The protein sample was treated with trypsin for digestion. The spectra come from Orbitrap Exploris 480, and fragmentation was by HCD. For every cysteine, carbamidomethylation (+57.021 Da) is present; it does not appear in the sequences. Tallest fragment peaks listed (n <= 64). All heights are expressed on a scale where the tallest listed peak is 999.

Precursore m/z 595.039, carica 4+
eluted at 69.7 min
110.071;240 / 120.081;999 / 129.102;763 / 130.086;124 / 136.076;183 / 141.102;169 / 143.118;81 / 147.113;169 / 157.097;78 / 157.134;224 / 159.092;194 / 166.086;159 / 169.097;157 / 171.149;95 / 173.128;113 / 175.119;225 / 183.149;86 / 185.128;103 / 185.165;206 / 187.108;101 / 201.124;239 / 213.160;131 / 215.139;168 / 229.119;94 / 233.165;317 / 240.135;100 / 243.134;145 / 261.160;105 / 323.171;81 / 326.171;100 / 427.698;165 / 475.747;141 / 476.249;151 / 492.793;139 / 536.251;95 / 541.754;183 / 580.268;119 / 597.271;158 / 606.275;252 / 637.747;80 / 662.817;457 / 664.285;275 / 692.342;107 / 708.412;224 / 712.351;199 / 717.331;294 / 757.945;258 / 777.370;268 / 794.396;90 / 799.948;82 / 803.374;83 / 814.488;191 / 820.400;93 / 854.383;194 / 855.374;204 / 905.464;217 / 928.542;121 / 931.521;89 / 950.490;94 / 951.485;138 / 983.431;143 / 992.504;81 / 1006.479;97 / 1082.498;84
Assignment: FIQM[Oxidation]FGDVVLEVEHHEFER
P(correct): 0.99
Cleavages seen: 12 of 18
Peak labels:
175.12,y1
580.27,y4
717.33,y5
854.38,y6
427.70,y6^2+
983.43,y7
1082.50,y8
541.75,y8^2+
606.28,y9^2+
662.82,y10^2+
712.35,y11^2+
261.16,b2
536.25,b4
855.37,b7
597.27,y9-H2O^2+
233.17,a2
110.07,Imm-H
120.08,Imm-F